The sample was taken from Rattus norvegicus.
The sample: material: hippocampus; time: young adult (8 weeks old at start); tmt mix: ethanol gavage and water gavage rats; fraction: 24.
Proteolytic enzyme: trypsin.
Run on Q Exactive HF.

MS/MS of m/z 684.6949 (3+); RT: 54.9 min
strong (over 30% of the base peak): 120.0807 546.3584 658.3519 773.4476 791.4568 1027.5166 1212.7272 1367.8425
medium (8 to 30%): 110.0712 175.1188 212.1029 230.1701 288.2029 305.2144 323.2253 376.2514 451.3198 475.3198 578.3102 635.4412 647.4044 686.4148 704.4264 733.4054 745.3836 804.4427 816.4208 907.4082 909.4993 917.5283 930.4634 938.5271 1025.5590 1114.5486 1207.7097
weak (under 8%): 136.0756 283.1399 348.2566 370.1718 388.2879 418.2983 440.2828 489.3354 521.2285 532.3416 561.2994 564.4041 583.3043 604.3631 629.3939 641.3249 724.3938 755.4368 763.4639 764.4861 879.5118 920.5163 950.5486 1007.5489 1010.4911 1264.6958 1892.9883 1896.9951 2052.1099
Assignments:
mz,ion
1027.5166,y10
120.0807,Imm-F
658.3519,y6
791.4568,b6
773.4476,b6-H2O
546.3584,b3
745.3836,y7
930.4634,y9
816.4208,y8
475.3198,b2
704.4264,b5
647.4044,b4
212.1029,internal-PN
376.2514,b1
1025.5590,b8
1114.5486,y11
305.2144,intact tag
175.1188,y1
288.2029,y2
686.4148,b5-H2O
938.5271,b7
629.3939,b4-H2O
1010.4911,y10-NH3
283.1399,internal-PNA
920.5163,b7-H2O
763.4639,a6
1007.5489,b8-H2O
370.1718,internal-SPNA
641.3249,y6-NH3
348.2566,a1
561.2994,y5
Best hit: [TMTpro]-AVATGSFSPNASPGSEIR
Confidence in the match: 99%
Modified residues: a TMTpro tag on the N-terminus | Molecular formula: C82[13C]7H143N23[15N]2O30 | Precursor error: +1.0 ppm | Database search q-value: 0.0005 | Taxon: Rattus norvegicus | Neutral mass: 2051.063 Da